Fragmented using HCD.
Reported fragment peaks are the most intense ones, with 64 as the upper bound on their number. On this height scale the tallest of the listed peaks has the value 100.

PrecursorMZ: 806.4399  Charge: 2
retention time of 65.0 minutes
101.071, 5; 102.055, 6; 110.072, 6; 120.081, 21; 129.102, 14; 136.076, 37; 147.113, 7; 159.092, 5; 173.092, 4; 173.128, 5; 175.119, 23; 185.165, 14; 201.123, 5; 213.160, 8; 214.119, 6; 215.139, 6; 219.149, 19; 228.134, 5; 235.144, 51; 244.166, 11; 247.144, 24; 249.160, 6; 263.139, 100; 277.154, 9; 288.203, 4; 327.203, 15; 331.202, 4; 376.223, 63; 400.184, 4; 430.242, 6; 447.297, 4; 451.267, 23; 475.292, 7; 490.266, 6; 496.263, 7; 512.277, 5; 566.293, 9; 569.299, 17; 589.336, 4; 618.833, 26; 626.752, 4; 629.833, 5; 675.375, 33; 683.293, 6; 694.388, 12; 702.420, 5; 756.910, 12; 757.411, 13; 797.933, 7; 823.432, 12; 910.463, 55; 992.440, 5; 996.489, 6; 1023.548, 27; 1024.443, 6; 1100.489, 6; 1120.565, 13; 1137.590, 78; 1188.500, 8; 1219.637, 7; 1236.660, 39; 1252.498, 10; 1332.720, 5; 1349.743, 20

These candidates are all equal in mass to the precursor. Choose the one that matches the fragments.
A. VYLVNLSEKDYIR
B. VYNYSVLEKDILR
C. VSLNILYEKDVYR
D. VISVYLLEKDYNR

A
A count of matched b and y ions gives 21 for A, 6 for B, 2 for C and 3 for D.

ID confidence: 0.99
Annotation: 102.055 = immonium E | 136.076 = immonium Y | 173.128 = int LS-CO | 175.119 = y1 | 185.165 = int LV-CO | 201.123 = int LS | 213.160 = int LV | 214.119 = int VN | 228.134 = int NL | 235.144 = a2 | 249.160 = int YL-CO | 263.139 = b2 | 277.154 = int YL | 288.203 = y2 | 327.203 = int LVN | 376.223 = b3 | 447.297 = a4 | 451.267 = y3 | 475.292 = b4 | 490.266 = int YLVN | 512.277 = y8++ | 566.293 = y4 | 569.299 = y9++ | 589.336 = b5 | 618.833 = y10++ | 675.375 = y11++ | 694.388 = y5 | 702.420 = b6 | 756.910 = y12++ | 757.411 = y12++ iso1 | 797.933 = p-NH3++ | 823.432 = y6 | 910.463 = y7 | 1023.548 = y8 | 1120.565 = y9-NH3 | 1137.590 = y9 | 1219.637 = y10-NH3 | 1236.660 = y10 | 1332.720 = y11-NH3 | 1349.743 = y11